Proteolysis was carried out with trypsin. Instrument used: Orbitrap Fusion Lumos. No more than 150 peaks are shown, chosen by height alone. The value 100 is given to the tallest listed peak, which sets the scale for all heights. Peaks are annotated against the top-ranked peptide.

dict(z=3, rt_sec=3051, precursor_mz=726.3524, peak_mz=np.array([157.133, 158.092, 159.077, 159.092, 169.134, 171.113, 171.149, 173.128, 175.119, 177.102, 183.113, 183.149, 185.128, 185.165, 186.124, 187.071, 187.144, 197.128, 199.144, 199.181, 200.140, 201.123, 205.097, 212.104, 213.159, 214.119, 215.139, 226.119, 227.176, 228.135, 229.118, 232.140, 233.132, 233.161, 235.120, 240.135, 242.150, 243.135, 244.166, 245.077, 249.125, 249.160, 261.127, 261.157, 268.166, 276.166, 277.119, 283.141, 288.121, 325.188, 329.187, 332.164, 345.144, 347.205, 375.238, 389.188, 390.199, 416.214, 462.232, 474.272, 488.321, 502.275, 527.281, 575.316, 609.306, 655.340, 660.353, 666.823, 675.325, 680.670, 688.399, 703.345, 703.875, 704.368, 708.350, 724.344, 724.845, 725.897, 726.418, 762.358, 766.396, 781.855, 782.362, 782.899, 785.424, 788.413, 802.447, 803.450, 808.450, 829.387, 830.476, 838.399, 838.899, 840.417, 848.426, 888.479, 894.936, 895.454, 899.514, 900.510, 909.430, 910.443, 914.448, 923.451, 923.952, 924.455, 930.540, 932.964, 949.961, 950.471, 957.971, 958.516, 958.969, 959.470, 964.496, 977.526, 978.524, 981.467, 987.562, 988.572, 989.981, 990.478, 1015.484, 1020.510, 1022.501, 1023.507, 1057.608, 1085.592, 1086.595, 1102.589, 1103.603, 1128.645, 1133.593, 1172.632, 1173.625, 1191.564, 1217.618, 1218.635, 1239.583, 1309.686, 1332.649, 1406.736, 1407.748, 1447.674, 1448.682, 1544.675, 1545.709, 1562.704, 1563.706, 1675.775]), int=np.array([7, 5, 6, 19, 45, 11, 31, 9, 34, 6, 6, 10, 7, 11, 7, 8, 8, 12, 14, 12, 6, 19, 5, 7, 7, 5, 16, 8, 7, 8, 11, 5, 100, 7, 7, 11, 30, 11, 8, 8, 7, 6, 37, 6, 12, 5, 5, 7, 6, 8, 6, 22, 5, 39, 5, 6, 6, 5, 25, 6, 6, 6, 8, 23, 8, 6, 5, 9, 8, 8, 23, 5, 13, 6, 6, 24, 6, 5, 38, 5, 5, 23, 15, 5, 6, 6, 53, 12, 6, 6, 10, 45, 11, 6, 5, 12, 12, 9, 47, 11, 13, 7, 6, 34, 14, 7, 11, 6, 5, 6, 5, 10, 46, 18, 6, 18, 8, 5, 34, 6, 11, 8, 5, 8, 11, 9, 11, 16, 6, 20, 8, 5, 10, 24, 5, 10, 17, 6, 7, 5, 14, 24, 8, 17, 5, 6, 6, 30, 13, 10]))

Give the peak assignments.
y1	175.119
y2	276.166
y3	347.205
y4	462.232
y5	575.316
y6	688.399
y7	802.447
y8	930.540
y9	987.562
y10	1102.589
y11	1217.618
y11^2	609.306
y12	1332.649
y12^2	666.823
y13	1447.674
y13^2	724.344
y14	1562.704
y14^2	781.855
y15	1675.775
y15^2	838.399
y16^2	894.936
y17^2	923.451
y18^2	958.969
b2	261.127
b3	332.164
b4	389.188
b5	502.275
y1-NH3	158.092
y7-NH3	785.424
y14-H2O	1544.675
y15-H2O^2	829.387
y17-H2O^2	914.448
y18-H2O^2	949.961
b2-CH4SO	197.128
b3-CH4SO	268.166
b4-CH4SO	325.188
a2	233.132
IA-CO internal	157.133
DA-CO internal	159.077
GL internal	171.113
IA internal	185.128
GK internal	186.124
DA internal	187.071
LL-CO internal	199.181
NL-CO internal	200.140
LD-CO internal	201.123
LL internal	227.176
NL internal	228.135
LD internal	229.118
IAG internal	242.150
DAT internal	288.121
y13^2 isotope	724.845
y14^2 isotope	782.362
y7 isotope	803.450
y15^2 isotope	838.899
y17^2 isotope	923.952
y17^2 2nd isotope	924.455
y18-H2O^2 isotope	950.471
y18^2 isotope	959.470
y9 isotope	988.572
y13 isotope	1448.682
y14 isotope	1563.706

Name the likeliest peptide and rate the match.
{"M(ox)IAGLLDDDDDGKNLLDATR": "99%"}

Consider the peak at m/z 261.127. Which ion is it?
At m/z 261.127: b2, corresponding to the first 2 residues (MI), charge 1+.

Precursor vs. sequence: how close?
Expected m/z 726.3512; deviation +1.6 ppm.

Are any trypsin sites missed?
1 (after K13).

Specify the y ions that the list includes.
y1, y2, y3, y4, y5, y6, y7, y8, y9, y10, y11, y12, y13, y14, y15, y16, y17 and y18.